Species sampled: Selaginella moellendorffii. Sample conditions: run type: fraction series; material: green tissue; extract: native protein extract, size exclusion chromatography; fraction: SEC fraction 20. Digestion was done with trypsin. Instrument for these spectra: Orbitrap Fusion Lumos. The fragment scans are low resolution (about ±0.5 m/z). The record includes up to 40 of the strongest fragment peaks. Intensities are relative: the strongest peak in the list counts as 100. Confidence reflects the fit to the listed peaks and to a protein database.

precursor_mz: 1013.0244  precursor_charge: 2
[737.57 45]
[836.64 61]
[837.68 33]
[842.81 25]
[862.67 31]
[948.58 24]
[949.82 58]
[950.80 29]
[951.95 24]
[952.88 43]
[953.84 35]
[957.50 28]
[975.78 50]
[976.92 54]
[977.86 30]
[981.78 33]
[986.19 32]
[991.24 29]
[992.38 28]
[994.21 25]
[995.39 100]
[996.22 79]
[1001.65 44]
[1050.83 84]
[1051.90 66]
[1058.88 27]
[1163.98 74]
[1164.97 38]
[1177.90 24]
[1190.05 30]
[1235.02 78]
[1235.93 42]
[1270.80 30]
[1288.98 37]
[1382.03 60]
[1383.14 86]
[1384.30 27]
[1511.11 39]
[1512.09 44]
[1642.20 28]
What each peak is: 737.57 y6 | 836.64 y7 | 837.68 y7 M+1 | 862.67 b9 | 949.82 y8 | 950.80 y8 M+1 | 975.78 b10 | 1050.83 y9 | 1051.90 y9 M+1 | 1058.88 b11-H2O | 1163.98 y10 | 1164.97 y10 M+1 | 1235.02 y11 | 1235.93 y11 M+1 | 1270.80 b13-H2O | 1288.98 b13 | 1382.03 y12 | 1511.11 y13 | 1512.09 y13 M+1 | 1642.20 y14
Call: GPGTAMEFALTLVEQLYGK
Confidence: firm
Modified residues: none; Chemical formula: C92H145N21O28S; Calculated monoisotopic mass: 2024.0289 Da; Precursor mass error: +2.7 ppm; Bonds covered: 9 of 18; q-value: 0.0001; Neutral mass: 2024.034 Da; Order not fixed by the main ion series: G1-A5, E14-K19